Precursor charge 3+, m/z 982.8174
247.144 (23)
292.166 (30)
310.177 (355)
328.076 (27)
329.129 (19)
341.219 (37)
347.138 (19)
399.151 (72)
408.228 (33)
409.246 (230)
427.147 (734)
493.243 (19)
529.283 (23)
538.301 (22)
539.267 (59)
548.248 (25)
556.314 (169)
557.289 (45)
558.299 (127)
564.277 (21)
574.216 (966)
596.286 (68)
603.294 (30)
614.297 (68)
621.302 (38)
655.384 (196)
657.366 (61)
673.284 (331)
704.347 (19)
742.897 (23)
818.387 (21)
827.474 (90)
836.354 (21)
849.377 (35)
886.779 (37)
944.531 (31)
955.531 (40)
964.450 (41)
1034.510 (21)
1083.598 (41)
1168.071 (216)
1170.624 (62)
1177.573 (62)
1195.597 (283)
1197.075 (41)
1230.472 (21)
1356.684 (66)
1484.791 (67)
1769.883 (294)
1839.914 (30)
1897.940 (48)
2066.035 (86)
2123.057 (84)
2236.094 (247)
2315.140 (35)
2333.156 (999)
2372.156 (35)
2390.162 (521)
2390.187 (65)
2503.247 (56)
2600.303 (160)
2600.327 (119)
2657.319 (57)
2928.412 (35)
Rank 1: GMTGPIGPP(ox)GPAGAP(ox)GDKGESGAQGLVGPTGAR
Probability correct: 0.70
Alternatives: anything else (prob. 0.30)
Annotated peaks: 558.299 = y(6), 657.366 = y(7), 827.474 = y(9), 955.531 = y(10), 1083.598 = y(12), 1170.624 = y(13), 1356.684 = y(15), 1484.791 = y(16), 742.897 = y(16)^2, 1769.883 = y(19), 1897.940 = y(21), 2066.035 = y(23), 2123.057 = y(24), 2236.094 = y(25), 2333.156 = y(26), 2390.162 = y(27), 1195.597 = y(27)^2, 2503.247 = y(28), 2600.303 = y(29), 2657.319 = y(30), 347.138 = b(4), 614.297 = b(7), 1177.573 = b(14), 2315.140 = y(26)-18, 329.129 = b(4)-18, 539.267 = b(6)-18, 596.286 = b(7)-18, 2372.156 = b(27)-17, 493.243 = internal PP(ox)GPAG

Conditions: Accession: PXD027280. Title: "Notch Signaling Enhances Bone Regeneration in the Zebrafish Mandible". The biological material was derived from Danio rerio. Conditions of this sample: material: regenerating mandible tissue. The digest was prepared with trypsin. Spectra from Q Exactive HF. Fragment m/z values are singly charged equivalents where a charge could be assigned, and as recorded otherwise.